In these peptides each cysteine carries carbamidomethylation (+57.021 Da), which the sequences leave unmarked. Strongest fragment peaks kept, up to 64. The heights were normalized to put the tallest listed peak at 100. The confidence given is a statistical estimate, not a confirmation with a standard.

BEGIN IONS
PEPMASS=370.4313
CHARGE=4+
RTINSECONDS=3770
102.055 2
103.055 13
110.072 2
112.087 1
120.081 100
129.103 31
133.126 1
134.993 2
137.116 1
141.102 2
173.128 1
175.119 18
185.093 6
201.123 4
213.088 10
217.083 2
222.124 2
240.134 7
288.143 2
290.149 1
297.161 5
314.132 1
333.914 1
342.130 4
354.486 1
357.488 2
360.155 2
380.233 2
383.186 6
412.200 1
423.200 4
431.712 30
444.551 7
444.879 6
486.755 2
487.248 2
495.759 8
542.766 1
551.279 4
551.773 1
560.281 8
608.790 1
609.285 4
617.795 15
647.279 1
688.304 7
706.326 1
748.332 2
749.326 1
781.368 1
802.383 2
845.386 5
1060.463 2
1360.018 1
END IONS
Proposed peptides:
1. FPDEKPGDRFDR: confident, 99%
Mods: none | Molecular formula: C65H95N19O21 | Calculated monoisotopic mass: 1477.6950 Da | Mass error: +0.7 ppm | Bonds covered: 9 of 11 | Protein: Intracellular hyaluronan-binding protein 4 (HABP4, Q5JVS0) | Location: 167-178 | Organism: Homo sapiens | Precursor neutral mass: 1477.696 Da | Residues the ladder does not order: G7-D8, R9-F10
Fragment annotation: 102.055 imm(E), 112.087 imm(R-NH3), 120.081 imm(F), 175.119 y1, 185.093 internal PD-CO, 213.088 internal PD, 288.143 y7^3, 290.149 y2, 297.161 y4^2, 342.130 internal PDE, 360.155 b3, 383.186 y6^2, 412.200 y10^3, 423.200 y7-NH3^2, 431.712 y7^2, 444.551 y11^3, 486.755 y8-H2O^2, 487.248 y8-NH3^2, 495.759 y8^2, 551.279 y9-H2O^2, 551.773 y9-NH3^2, 560.281 y9^2, 608.790 y10-H2O^2, 609.285 y10-NH3^2, 617.795 y10^2, 688.304 internal PGDRFD, 748.332 y6-NH3, 845.386 y7-NH3

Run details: The biological material was derived from Homo sapiens. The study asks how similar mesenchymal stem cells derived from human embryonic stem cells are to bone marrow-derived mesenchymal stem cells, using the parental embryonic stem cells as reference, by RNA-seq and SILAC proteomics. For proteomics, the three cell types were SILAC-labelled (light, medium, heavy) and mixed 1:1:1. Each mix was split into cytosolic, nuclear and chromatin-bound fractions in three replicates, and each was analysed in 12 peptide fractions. The sample: material: cultured cells; method: SILAC triplex (light, medium, heavy), Q Exactive HCD DDA; mixed cell types: embryonic stem cells, embryonic stem cell-derived MSC, bone marrow-derived MSC; extract: nuclear protein fraction; fraction: 2. Proteolysis: trypsin. How were the ions fragmented? By HCD.